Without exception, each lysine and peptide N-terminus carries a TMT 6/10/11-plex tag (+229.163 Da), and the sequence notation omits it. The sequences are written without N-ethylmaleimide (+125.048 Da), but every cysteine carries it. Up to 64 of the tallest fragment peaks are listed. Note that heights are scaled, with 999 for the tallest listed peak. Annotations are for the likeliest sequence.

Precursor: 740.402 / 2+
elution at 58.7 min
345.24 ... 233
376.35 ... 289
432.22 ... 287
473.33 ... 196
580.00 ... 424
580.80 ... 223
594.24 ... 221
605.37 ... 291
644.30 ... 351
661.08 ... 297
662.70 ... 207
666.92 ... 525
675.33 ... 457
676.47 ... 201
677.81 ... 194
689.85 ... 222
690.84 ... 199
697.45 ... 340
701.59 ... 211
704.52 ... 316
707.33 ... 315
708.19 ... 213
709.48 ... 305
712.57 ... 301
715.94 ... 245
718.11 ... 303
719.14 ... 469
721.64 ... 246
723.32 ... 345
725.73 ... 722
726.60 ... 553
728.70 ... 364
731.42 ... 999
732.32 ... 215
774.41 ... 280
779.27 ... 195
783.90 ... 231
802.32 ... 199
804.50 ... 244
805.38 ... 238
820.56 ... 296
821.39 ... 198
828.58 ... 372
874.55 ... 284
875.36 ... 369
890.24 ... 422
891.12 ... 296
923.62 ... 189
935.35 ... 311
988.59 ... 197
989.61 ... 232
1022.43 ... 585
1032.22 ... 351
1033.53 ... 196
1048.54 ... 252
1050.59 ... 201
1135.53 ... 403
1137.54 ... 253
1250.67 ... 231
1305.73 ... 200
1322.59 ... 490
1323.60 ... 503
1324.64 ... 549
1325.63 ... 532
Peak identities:
  376.35 y(1)
  675.33 y(3)
  804.50 y(4)
  875.36 y(5)
  1022.43 y(6)
  1135.53 y(7)
  345.24 b(1)
  605.37 b(3)
  1033.53 b(6)
  731.42 precursor-H2O^2+
Top hit: DLFAECAK
Confidence in the match: 99%
Alternative assignments: none close
Mods: only the fixed ones
Formula: C61[13C]8H108N12[15N]2O19S
Calculated monoisotopic mass: 1478.7845 Da
Share of listed intensity explained: 20%
Cleavages seen: 7 of 7
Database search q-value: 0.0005
Protein's organism: Mus musculus
Measured neutral mass: 1478.789 Da

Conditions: Source organism: Mus musculus. The proteins had been digested by trypsin. Instrument: LTQ Orbitrap Velos; fragmentation: CID. MS2 resolution: low (0.5 m/z tolerance).